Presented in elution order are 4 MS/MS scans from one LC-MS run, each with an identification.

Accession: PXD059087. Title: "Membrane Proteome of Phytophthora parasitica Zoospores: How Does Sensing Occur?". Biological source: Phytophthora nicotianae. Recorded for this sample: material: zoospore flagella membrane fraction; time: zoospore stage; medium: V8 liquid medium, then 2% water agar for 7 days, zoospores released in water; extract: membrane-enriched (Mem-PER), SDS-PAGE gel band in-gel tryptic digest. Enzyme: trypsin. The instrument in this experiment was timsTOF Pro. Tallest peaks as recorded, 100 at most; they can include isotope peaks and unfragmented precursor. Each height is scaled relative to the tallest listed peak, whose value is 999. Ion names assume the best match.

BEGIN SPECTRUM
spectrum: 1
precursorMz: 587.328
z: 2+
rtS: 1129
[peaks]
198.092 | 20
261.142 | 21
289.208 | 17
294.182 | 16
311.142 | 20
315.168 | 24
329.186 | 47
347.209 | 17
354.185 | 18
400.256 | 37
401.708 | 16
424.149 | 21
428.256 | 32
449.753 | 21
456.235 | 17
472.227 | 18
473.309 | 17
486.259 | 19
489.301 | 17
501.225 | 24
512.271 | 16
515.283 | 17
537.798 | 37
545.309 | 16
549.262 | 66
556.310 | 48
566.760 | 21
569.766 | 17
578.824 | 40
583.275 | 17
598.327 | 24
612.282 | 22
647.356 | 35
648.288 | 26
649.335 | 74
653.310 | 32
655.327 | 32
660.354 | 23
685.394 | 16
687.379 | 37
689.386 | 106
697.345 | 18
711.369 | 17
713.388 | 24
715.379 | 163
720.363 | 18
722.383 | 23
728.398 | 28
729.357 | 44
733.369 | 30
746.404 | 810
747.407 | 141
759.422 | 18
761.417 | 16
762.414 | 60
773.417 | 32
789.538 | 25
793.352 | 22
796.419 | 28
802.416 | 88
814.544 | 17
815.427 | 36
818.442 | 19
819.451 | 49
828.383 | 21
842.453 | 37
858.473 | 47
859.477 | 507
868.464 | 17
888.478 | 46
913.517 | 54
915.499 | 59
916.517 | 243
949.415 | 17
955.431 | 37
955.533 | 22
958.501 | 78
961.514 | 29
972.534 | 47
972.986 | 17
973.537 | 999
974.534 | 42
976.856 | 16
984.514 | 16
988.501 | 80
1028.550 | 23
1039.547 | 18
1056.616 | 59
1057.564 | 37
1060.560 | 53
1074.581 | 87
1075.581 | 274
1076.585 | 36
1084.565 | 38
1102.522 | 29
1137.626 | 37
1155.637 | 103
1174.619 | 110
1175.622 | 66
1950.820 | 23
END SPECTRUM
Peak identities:
  473.309 y4
  689.386 y6 +TD
  746.404 y7 +G
  859.477 y8 +I
  916.517 y9 +G
  973.537 y10 +G
  1074.581 y11 +T
  537.798 y11++
  315.168 b4
  428.256 b5 +I
  913.517 b10
  728.398 y7-H2O
  842.453 y8-NH3
  449.753 y9-H2O++
  955.533 y10-H2O
  1057.564 y11-NH3
  796.419 b9-H2O
  400.256 a5
  578.824 parent-NH3++
  329.186 internal-TGGI
  747.407 y7 13C
  974.534 y10 13C
Possible identities:
#1 VTGGIGTDLVNK (prob. 99%)
PTMs: none
Monoisotopic mass: 1172.6401 Da
Cleavages seen: 8 of 11
Residues whose order the peaks leave open: T7-D8, L9-V10, N11-K12

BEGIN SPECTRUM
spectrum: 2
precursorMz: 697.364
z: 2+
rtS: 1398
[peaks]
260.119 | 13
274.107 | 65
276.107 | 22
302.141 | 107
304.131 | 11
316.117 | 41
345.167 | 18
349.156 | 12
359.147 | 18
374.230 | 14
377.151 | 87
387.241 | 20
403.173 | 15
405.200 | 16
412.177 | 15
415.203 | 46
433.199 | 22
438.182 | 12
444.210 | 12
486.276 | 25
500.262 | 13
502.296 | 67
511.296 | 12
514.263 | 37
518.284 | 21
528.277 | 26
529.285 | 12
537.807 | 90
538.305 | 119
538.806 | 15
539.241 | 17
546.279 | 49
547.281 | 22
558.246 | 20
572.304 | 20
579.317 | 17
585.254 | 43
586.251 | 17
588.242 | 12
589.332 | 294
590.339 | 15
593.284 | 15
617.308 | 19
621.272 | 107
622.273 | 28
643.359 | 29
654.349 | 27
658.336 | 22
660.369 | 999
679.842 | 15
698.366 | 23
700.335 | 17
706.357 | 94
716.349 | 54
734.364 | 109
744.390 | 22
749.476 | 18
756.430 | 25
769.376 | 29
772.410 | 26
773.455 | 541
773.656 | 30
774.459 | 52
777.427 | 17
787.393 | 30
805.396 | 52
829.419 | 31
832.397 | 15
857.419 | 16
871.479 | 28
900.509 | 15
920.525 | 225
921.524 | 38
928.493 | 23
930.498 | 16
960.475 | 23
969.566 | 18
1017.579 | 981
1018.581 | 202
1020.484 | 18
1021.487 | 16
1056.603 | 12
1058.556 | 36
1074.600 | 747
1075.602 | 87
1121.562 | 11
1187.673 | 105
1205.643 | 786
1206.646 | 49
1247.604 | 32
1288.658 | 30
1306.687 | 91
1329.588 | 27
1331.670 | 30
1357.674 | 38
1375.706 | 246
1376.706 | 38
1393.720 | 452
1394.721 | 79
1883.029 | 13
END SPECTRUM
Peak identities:
  502.296 y4
  589.332 y5 +S
  660.369 y6 +A
  773.455 y7 +I
  920.525 y8 +F
  1017.579 y9 +P
  1074.600 y10 +G
  537.807 y10++
  1205.643 y11 +M
  1306.687 y12 +T
  377.151 b4
  621.272 b6 +PF
  734.364 b7 +I
  805.396 b8 +A
  1020.484 b10 +SQ
  1247.604 b12 +QV
  572.304 y5-NH3
  756.430 y7-NH3
  1056.603 y10-H2O
  716.349 b7-H2O
  787.393 b8-H2O
  349.156 a4
  1393.720 parent
  538.305 y10++ 13C
  538.806 y10++ 13C2
  590.339 y5 13C
  622.273 b6 13C
  774.459 y7 13C
  921.524 y8 13C
  1018.581 y9 13C
  1021.487 b10 13C
  1075.602 y10 13C
  1206.646 y11 13C
  1394.721 parent 13C
Possible identities:
#1 STMGPFIASQQVK (prob. 99%)
PTMs: none
Monoisotopic mass: 1392.7071 Da
Cleavages seen: 11 of 12
Residues whose order the peaks leave open: Q11-V12

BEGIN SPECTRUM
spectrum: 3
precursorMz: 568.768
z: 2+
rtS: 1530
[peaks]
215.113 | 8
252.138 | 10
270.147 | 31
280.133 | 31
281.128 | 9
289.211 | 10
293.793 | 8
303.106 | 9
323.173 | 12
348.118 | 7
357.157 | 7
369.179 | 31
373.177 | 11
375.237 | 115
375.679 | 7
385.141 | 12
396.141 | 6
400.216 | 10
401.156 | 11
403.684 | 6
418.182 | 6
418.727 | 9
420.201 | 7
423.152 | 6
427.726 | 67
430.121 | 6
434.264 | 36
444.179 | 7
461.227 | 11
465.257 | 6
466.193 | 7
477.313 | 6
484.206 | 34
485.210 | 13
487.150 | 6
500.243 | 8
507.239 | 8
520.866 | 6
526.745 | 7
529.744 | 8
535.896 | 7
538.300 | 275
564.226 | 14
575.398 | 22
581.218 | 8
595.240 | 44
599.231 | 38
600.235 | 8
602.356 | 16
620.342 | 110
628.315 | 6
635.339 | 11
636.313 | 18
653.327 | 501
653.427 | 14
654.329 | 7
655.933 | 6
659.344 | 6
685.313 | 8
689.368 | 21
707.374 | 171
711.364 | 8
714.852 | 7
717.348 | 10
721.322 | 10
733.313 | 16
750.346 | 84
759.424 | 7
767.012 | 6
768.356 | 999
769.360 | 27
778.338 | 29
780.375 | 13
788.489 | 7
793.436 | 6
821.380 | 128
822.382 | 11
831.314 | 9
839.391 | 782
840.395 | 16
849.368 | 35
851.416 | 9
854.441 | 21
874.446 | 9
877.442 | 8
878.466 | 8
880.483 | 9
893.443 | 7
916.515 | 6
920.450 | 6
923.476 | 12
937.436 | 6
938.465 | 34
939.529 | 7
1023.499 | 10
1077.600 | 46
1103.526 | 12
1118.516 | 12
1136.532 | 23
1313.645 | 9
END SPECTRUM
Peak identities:
  375.237 y3 +SLR
  538.300 y4 +Y
  653.327 y5 +D
  768.356 y6 +D
  839.391 y7 +A
  420.201 y7++
  938.465 y8 +V
  369.179 b4
  484.206 b5 +D
  599.231 b6 +D
  750.346 y6-H2O
  375.679 y6-H2O++
  821.380 y7-H2O
  920.450 y8-H2O
  461.227 y8-NH3++
  280.133 b3-H2O
  466.193 b5-H2O
  581.218 b6-H2O
  831.314 b8-H2O
  270.147 a3
  1136.532 parent
  485.210 b5 13C
  600.235 b6 13C
  654.329 y5 13C
  769.360 y6 13C
  822.382 y7-H2O 13C
  840.395 y7 13C
Possible identities:
#1 [Gln->pyro-Glu]-QSVADDYSLR (prob. 99%)
PTMs: cyclisation to pyroglutamate on the N-terminus
Monoisotopic mass: 1135.5146 Da
Cleavages seen: 6 of 9
Residues whose order the peaks leave open: Q1-S2, S8-R10

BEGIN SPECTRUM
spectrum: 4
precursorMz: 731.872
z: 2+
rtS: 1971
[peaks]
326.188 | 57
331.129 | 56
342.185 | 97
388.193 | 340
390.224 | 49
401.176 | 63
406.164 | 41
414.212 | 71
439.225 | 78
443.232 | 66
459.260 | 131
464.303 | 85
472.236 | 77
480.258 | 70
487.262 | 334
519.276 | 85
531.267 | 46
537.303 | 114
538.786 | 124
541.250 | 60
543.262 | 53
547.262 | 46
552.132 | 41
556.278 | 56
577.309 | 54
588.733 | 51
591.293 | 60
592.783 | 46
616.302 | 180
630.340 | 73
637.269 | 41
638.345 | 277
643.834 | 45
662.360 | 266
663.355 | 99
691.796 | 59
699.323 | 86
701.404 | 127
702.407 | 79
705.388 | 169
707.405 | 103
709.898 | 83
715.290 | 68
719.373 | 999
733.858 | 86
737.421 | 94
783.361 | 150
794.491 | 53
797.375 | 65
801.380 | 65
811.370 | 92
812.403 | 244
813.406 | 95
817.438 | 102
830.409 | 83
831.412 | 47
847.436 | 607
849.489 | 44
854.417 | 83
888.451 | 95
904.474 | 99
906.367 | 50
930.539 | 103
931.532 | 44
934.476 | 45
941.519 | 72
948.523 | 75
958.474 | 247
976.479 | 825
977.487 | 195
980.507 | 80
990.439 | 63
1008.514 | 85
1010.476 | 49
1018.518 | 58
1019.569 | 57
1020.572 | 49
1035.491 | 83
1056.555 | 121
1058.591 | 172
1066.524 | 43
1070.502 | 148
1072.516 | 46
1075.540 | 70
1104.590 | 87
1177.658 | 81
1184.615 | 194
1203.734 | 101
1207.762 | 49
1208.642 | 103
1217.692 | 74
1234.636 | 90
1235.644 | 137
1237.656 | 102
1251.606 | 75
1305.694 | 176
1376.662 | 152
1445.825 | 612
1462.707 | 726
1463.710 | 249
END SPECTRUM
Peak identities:
  662.360 y6
  719.373 y7 +G
  847.436 y8 +Q
  976.479 y9 +E
  1075.540 y10 +V
  388.193 b3 +[Gln->pyro-Glu]-QIY
  487.262 b4 +V
  616.302 b5 +E
  801.380 b7 +QG
  830.409 y8-NH3
  958.474 y9-H2O
  783.361 b7-H2O
  459.260 a4
  831.412 y8-NH3 13C
  977.487 y9 13C
Possible identities:
#1 [Gln->pyro-Glu]-QIYVEQGPEAFAK (prob. 90%)
PTMs: cyclisation to pyroglutamate on the N-terminus
Monoisotopic mass: 1461.7140 Da
Cleavages seen: 5 of 12
Residues whose order the peaks leave open: Q1-Y3, P8-K13